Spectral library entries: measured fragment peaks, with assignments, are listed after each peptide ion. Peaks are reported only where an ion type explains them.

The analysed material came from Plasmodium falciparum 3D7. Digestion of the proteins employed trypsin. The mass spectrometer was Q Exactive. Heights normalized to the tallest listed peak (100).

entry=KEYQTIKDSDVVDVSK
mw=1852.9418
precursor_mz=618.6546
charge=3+
129.102; 100% = y1-H2O
130.087; 8% = y1-NH3
136.076; 8% = Y immonium
147.113; 11% = y1
216.135; 7% = y2-H2O
234.146; 29% = y2
240.135; 12% = b2-H2O
333.213; 20% = y3
448.238; 9% = y4
547.303; 14% = y5
612.982; 26% = prec-NH3+++
746.367; 7% = b6-NH3
761.371; 10% = b13++
798.909; 9% = y14++
963.464; 29% = y9
1091.548; 14% = y10
END
Reliability: 99%

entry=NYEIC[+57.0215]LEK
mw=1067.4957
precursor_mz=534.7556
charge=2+
129.103; 11% = y1-H2O
130.086; 9% = y1-NH3
136.076; 44% = Y immonium
147.113; 13% = y1
246.128; 7% = internal IC[+57.0215]-CO
250.119; 100% = a2
258.145; 14% = y2-H2O
261.088; 13% = b2-NH3
274.122; 14% = internal IC[+57.0215]
276.153; 15% = y2
278.113; 18% = b2
385.152; 17% = internal EIC[+57.0215]-H2O
389.240; 20% = y3
403.164; 28% = internal EIC[+57.0215]
407.157; 12% = b3
516.249; 8% = internal EIC[+57.0215]L
549.271; 53% = y4
662.354; 83% = y5
773.388; 35% = y6-H2O
791.399; 99% = y6
END
Reliability: 99%

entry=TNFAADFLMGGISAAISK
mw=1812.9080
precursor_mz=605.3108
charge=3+
120.079; 30% = F immonium
129.102; 8% = y1-H2O
216.098; 25% = b2
228.134; 7% = internal GGI
230.114; 7% = internal SAA
234.145; 30% = y2
333.157; 4% = internal NFA
343.199; 5% = internal ISAA
347.228; 21% = y3
363.167; 11% = b3
418.268; 13% = y4
489.309; 11% = y5
576.336; 86% = y6
620.265; 9% = b6
689.422; 6% = y7
746.441; 12% = y8
750.305; 19% = b7-NH3
767.341; 20% = b7
803.461; 100% = y9
863.386; 12% = b8-NH3
880.417; 14% = b8
934.505; 43% = y10
END
Reliability: 99%